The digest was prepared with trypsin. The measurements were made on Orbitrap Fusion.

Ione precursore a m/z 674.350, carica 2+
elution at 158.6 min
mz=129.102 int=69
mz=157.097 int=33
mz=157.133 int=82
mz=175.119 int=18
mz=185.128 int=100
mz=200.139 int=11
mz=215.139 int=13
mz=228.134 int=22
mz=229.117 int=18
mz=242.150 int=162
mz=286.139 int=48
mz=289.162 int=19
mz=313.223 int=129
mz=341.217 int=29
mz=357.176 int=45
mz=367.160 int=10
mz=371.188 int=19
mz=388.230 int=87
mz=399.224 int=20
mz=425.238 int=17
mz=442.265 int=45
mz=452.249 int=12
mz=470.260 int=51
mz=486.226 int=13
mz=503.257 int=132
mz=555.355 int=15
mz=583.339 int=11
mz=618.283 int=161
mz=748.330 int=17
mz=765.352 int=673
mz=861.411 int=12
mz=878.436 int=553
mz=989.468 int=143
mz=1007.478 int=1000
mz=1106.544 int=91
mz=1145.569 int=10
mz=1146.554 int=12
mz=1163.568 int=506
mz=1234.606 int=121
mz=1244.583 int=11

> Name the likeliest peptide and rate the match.
1. LAGVEIFDDVNR | secure

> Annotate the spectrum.
1007.478: y(8), 765.352: y(6), 878.436: y(7), 1163.568: y(10), 242.150: b(3), 618.283: y(5), 989.468: y(8)-H2O, 503.257: y(4), 313.223: a(4), 1234.606: y(11), 185.128: b(2), 1106.544: y(9), 388.230: y(3), 157.133: a(2), 129.102: int. GV-CO, 470.260: b(5), 286.139: int. GVE, 357.176: int. AGVE, 442.265: a(5), 157.097: int. GV, 341.217: b(4), 228.134: int. AGV, 399.224: int. GVEI, 289.162: y(2), 175.119: y(1), 229.117: int. VE, 748.330: y(6)-NH3, 486.226: y(4)-NH3, 861.411: y(7)-NH3, 452.249: b(5)-H2O, 583.339: b(6)

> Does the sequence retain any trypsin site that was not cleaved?
There are none.

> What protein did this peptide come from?
Malate dehydrogenase (CYJ22_08380, A0A2I1HYR1), residues 65 to 76; it is shared, with other genes numbering 1.